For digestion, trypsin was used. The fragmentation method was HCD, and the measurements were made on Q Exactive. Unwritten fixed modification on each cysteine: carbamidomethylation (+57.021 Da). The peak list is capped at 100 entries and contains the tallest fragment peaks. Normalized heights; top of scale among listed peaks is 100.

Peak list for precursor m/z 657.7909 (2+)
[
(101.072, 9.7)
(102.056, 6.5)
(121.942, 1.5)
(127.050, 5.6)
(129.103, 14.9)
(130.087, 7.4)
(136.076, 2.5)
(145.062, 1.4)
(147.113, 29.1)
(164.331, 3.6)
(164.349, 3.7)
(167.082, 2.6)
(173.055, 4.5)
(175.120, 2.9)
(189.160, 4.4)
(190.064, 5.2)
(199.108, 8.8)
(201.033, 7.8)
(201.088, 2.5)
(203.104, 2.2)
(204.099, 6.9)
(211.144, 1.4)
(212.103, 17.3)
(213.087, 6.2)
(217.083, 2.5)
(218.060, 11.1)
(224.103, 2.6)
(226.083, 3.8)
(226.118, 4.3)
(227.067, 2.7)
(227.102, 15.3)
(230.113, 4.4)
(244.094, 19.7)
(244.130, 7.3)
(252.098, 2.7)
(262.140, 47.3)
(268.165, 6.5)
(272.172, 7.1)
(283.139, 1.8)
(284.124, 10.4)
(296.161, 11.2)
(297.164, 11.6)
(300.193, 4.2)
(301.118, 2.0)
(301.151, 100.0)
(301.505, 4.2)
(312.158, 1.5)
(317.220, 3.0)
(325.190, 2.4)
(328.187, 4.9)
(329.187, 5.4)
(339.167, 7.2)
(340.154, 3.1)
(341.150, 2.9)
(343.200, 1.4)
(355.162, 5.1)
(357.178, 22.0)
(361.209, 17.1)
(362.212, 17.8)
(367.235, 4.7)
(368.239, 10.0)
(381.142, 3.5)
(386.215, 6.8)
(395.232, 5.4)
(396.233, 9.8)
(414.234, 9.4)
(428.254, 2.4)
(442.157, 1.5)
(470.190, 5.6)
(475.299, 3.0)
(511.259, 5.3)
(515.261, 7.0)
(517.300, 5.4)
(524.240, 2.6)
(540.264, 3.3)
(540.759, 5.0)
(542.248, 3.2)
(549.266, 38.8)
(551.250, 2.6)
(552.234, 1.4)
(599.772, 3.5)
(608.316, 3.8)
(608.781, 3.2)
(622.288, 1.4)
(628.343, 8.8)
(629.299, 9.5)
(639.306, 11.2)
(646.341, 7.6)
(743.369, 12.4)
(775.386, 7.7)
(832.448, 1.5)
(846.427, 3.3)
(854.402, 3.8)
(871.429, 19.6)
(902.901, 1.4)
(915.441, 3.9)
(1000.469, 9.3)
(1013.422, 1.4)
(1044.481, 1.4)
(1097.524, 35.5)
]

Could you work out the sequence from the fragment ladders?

Precursor record: m/z 657.7909 | charge 2+ | neutral mass 1313.567 Da.

y ions in order from the C-terminus, measured from water plus a proton (19.018):
y1 175.120: +156.102 = R
y2 272.172: +97.052 = P
y3 386.215: +114.043 = N
y4 515.261: +129.046 = E
y5 628.343: +113.082 = L/I
y6 743.369: +115.026 = D
y7 871.429: +128.060 = Q
y8 1000.469: +129.040 = E
y9 1097.524: +97.055 = P
Going from the last y ion to the whole peptide (MH+): 217.05 = a gap that fits C(+57.02) + G (order open)

So far the sequence reads (217.05 Da)PEQDLENPR, with masses in place of the unread parts. Read L as L or I.

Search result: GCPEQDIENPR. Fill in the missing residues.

217.05 Da is GC[Carbamidomethyl], whose residues add up to 217.052.
Whole peptide: calculated 1313.567 Da, measured 1313.567.

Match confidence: near certain
Fragment ions: 549.266 = y9++, 1097.524 = y9, 357.178 = internal-QDI, 871.429 = y7, 743.369 = y6, 218.060 = b2, 101.072 = imm(Q), 1000.469 = y8, 628.343 = y5, 272.172 = y2, 515.261 = y4, 386.215 = y3, 102.056 = imm(E), 470.190 = internal-PEQD, 190.064 = a2, 355.162 = internal-PEQ, 854.402 = y7-NH3, 540.264 = y9-H2O++, 175.120 = y1